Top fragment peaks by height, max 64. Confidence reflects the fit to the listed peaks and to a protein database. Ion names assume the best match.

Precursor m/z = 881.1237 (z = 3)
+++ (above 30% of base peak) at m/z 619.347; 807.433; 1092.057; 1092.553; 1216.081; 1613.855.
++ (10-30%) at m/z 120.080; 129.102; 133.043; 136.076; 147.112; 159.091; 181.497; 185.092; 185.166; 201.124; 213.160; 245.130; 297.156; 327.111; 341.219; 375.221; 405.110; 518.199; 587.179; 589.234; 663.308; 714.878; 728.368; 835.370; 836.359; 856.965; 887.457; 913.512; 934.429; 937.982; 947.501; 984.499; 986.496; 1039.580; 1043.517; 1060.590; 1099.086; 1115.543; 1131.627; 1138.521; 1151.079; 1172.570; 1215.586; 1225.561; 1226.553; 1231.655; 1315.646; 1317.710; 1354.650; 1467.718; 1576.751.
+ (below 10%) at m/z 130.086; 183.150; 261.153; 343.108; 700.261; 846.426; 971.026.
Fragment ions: 129.102 y1-H2O, 130.086 y1-NH3, 133.043 immonium C(cam), 147.112 y1, 159.091 immonium W, 185.166 a2, 213.160 b2, 297.156 int PAQ, 341.219 b3, 405.110 int C(cam)ED, 714.878 y12-NH3^2, 807.433 y14^2, 856.965 y15^2, 913.512 y16^2, 947.501 y8, 971.026 y17^2, 1060.590 y9, 1115.543 y19^2, 1131.627 y10, 1151.079 y20^2, 1317.710 y11, 1613.855 y14
Rank 1: VLQAC(cam)EDLVPAQWAIEDKDSLIK (prob. 99%)
Formula: C117H189N29O38S | Calculated mass: 2640.3469 Da | Mass error: +0.9 ppm | Matched intensity: 41% | Bonds covered: 12 of 22 | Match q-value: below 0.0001 | Precursor neutral mass: 2640.349 Da | Order not shown by the fragments: V1-L2, C5-E6, P10-Q12, E16-I22

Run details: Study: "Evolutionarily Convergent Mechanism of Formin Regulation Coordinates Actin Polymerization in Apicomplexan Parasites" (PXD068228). The sample under study is from Toxoplasma gondii ME49. Proteolysis was carried out with trypsin. The spectra were recorded on Orbitrap Eclipse.